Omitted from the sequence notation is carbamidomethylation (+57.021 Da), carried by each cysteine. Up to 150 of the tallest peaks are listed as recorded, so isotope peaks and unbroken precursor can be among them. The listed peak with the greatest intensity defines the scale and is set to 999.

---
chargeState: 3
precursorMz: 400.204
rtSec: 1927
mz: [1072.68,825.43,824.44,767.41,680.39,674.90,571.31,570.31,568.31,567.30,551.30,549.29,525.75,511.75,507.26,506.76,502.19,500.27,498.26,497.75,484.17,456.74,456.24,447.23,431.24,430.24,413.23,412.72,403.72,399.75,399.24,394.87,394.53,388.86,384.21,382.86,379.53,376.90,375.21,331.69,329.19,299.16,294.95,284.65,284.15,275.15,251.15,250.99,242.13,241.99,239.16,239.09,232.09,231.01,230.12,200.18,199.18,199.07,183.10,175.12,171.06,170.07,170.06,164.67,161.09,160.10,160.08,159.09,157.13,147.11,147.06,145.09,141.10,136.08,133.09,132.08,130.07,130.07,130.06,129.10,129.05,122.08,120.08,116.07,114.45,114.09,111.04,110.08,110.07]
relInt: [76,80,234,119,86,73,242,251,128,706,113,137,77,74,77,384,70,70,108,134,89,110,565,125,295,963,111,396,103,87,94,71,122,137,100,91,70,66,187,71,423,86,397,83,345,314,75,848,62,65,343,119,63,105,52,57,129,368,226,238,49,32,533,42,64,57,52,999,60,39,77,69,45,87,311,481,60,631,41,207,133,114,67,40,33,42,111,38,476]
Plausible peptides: {"WTSGSLHTGPR": "99%"}
Formula: C52H79N17O16
Theoretical neutral mass: 1197.5891 Da
Neutral mass: 1197.590 Da
Order not shown by the fragments: G9-P10
Explained peaks: [(110.07, "H immonium"), (159.09, "W immonium"), (160.10, "W immonium 13C"), (175.12, "y1"), (232.09, "int. SGS"), (251.15, "int. LH"), (275.15, "y5-H2O++"), (284.15, "y5++"), (284.65, "y5++ 13C"), (329.19, "y3"), (331.69, "y6-H2O++"), (375.21, "y7-H2O++"), (384.21, "y7++"), (394.53, "parent-NH3+++"), (394.87, "parent-NH3+++ 13C"), (403.72, "y8-H2O++"), (412.72, "y8++"), (413.23, "y8++ 13C"), (430.24, "y4"), (431.24, "y4 13C"), (447.23, "y9-H2O++"), (456.24, "y9++"), (456.74, "y9++ 13C"), (497.75, "y10-H2O++"), (498.26, "y10-H2O++ 13C"), (506.76, "y10++"), (507.26, "y10++ 13C"), (549.29, "y5-H2O"), (567.30, "y5"), (568.31, "y5 13C"), (680.39, "y6"), (767.41, "y7"), (824.44, "y8")]

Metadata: The sample originates from Homo sapiens. Fragmentation = HCD.